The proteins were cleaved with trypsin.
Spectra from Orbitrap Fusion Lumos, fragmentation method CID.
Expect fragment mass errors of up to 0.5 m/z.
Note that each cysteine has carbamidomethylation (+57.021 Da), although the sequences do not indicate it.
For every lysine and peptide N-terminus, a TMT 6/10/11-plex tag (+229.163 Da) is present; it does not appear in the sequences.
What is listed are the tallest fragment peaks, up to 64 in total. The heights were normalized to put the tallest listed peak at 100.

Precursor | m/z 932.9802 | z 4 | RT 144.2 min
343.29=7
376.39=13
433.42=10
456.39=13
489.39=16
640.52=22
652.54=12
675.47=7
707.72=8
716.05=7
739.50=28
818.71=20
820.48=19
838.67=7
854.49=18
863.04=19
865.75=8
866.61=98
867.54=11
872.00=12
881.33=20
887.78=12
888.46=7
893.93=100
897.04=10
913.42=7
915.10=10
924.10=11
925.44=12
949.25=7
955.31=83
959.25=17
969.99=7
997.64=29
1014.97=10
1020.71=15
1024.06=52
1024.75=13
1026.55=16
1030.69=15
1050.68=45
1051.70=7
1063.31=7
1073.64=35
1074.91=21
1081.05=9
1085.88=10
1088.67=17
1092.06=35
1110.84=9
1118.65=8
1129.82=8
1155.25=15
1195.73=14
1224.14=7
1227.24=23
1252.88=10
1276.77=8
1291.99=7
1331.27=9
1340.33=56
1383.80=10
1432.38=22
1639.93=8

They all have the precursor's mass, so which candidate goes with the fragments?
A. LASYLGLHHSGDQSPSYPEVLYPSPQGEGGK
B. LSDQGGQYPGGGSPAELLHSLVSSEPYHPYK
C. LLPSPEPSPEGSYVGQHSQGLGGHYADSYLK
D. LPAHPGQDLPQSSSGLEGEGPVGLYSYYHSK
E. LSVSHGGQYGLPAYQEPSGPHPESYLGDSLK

C.

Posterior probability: 99%
Ions assigned: 343.29 (b1), 376.39 (y1), 456.39 (b2), 489.39 (y2), 640.52 (b4), 652.54 (y3), 716.05 (y18+++), 739.50 (y4), 818.71 (y21+++), 838.67 (a6), 854.49 (y5), 863.04 (y14++), 866.61 (b6), 867.54 (b6 iso1), 881.33 (b24+++), 893.93 (y23+++), 925.44 (y6 or b16-H2O++), 955.31 (y25+++), 959.25 (b26+++), 997.64 (b27+++), 1024.06 (y17++), 1030.69 (y27+++), 1050.68 (b8), 1051.70 (b8 iso1), 1073.64 (y18++), 1081.05 (b29+++), 1088.67 (y7), 1092.06 (y29+++), 1110.84 (b19++), 1118.65 (b30+++), 1155.25 (y19++), 1195.73 (b21++), 1224.14 (b22++), 1227.24 (y21++), 1252.88 (b23++), 1276.77 (b10), 1291.99 (y22++), 1331.27 (y23-H2O++), 1340.33 (y23++), 1383.80 (y24++), 1432.38 (y25++)